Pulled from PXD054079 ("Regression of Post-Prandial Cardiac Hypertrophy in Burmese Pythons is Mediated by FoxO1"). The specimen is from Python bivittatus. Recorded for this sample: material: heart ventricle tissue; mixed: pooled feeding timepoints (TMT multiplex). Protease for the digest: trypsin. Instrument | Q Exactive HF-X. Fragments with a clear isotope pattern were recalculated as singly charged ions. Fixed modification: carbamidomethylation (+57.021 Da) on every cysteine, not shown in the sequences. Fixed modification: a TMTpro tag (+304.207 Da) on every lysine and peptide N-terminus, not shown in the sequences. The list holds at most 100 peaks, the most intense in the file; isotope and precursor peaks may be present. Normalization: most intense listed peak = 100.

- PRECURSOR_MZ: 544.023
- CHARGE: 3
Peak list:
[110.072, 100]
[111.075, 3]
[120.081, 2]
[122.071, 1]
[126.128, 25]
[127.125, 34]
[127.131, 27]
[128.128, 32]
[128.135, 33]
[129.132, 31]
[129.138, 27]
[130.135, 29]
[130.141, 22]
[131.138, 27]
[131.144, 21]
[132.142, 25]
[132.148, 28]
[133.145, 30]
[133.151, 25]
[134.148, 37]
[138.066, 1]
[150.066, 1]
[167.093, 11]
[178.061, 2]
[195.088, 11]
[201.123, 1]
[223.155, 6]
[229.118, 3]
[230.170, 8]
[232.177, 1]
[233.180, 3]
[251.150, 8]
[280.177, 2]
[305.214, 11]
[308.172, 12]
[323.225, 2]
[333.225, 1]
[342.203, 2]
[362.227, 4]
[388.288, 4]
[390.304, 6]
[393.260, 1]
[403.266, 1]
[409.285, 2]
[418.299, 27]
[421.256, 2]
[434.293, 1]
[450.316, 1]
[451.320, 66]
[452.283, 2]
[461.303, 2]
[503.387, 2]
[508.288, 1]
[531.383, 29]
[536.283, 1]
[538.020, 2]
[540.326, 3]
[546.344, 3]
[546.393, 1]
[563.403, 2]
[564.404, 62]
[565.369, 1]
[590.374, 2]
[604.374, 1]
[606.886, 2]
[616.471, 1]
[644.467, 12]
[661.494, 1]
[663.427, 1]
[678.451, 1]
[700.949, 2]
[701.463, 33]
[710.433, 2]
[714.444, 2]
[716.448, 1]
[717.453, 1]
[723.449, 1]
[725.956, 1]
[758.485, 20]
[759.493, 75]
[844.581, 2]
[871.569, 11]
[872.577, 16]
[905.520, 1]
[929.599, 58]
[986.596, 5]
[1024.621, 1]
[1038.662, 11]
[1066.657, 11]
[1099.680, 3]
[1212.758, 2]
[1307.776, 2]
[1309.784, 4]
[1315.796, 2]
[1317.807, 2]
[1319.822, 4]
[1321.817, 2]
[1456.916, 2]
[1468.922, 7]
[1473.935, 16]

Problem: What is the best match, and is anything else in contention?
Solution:
1. LLLDLGHLK, 99%

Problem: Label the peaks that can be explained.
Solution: {"110.07": "immonium H", "759.49": "b4", "451.32": "y1", "564.40": "y2", "929.60": "b6", "134.15": "reporter ion", "127.13": "reporter ion", "701.46": "y3", "128.14": "reporter ion", "128.13": "reporter ion", "129.13": "reporter ion", "133.15": "reporter ion", "531.38": "b2", "130.14": "reporter ion", "132.15": "reporter ion", "129.14": "reporter ion", "418.30": "b1", "127.13": "reporter ion", "131.14": "reporter ion", "132.14": "reporter ion", "126.13": "reporter ion", "133.15": "reporter ion", "130.14": "reporter ion", "131.14": "reporter ion", "758.49": "y4", "872.58": "b5", "644.47": "b3", "308.17": "internal LGH", "1038.66": "a7", "1066.66": "b7", "871.57": "y5", "167.09": "internal GH-CO", "195.09": "internal GH", "305.21": "tag ion", "251.15": "internal HL", "223.16": "internal HL-CO", "390.30": "a1", "986.60": "y6", "229.12": "internal LD", "1099.68": "y7", "111.08": "immonium H iso1", "844.58": "a5", "503.39": "a2", "538.02": "parent-H2O+++", "606.89": "y8++", "421.26": "internal LGHL", "590.37": "b8++", "342.20": "internal LLD", "1212.76": "y8", "201.12": "internal LD-CO", "434.29": "y1-NH3", "546.39": "y2-H2O", "616.47": "a3"}

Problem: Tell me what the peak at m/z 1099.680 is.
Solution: m/z 1099.680 is assigned as y7, that is, the last 7 residues (LDLGHLK), charge 1+.

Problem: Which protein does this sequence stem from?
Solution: Vacuolar protein sorting-associated protein 13A isoform X1 (VPS13A, A0A9F2R6T9), residues 673 to 681.

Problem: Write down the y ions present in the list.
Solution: y1, y2, y3, y4, y5, y6, y7 and y8.